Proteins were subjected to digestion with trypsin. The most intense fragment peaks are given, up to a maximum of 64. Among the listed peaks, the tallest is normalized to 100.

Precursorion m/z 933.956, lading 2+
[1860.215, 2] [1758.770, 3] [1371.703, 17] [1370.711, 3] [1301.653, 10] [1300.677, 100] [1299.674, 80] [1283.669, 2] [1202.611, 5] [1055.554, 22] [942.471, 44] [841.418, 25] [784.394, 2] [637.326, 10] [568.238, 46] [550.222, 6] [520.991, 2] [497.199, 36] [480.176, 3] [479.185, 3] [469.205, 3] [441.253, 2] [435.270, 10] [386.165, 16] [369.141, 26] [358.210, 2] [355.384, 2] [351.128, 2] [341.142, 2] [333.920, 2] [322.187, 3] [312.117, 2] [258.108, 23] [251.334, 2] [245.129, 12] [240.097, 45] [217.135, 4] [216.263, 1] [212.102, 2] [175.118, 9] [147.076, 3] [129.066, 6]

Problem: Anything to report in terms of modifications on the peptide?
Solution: Yes, it carries cyclisation to pyroglutamate on the N-terminus.

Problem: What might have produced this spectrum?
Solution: [Gln->pyro-Glu]-QQEQAPFITGFSDLFR (confidence 99%)

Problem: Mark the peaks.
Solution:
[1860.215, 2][n/a] [1758.770, 3][n/a] [1371.703, 17][n/a] [1370.711, 3][y(12)] [1301.653, 10][n/a] [1300.677, 100][y(11) isotope] [1299.674, 80][y(11)] [1283.669, 2][n/a] [1202.611, 5][y(10)] [1055.554, 22][y(9)] [942.471, 44][y(8)] [841.418, 25][y(7)] [784.394, 2][y(6)] [637.326, 10][y(5)] [568.238, 46][b(5)] [550.222, 6][b(5)-H2O] [520.991, 2][n/a] [497.199, 36][b(4)] [480.176, 3][b(4)-NH3] [479.185, 3][b(4)-H2O] [469.205, 3][a(4)] [441.253, 2][n/a] [435.270, 10][y(3)] [386.165, 16][internal-QEQ] [369.141, 26][b(3)] [358.210, 2][internal-PFI] [355.384, 2][n/a] [351.128, 2][b(3)-H2O] [341.142, 2][a(3)] [333.920, 2][n/a] [322.187, 3][y(2)] [312.117, 2][n/a] [258.108, 23][internal-QE] [251.334, 2][n/a] [245.129, 12][internal-PF] [240.097, 45][b(2)] [217.135, 4][internal-PF-CO] [216.263, 1][n/a] [212.102, 2][a(2)] [175.118, 9][y(1)] [147.076, 3][n/a] [129.066, 6][n/a]

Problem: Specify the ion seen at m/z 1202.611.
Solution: That peak, m/z 1202.611, is y(10): the last 10 residues (FITGFSDLFR), charge 1+.

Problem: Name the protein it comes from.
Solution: Rho1 guanine nucleotide exchange factor 3 (SMACR_05037, A0A8S9A251), residues 996 to 1011.

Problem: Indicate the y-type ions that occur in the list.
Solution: y1, y2, y3, y5, y6, y7, y8, y9, y10, y11 and y12.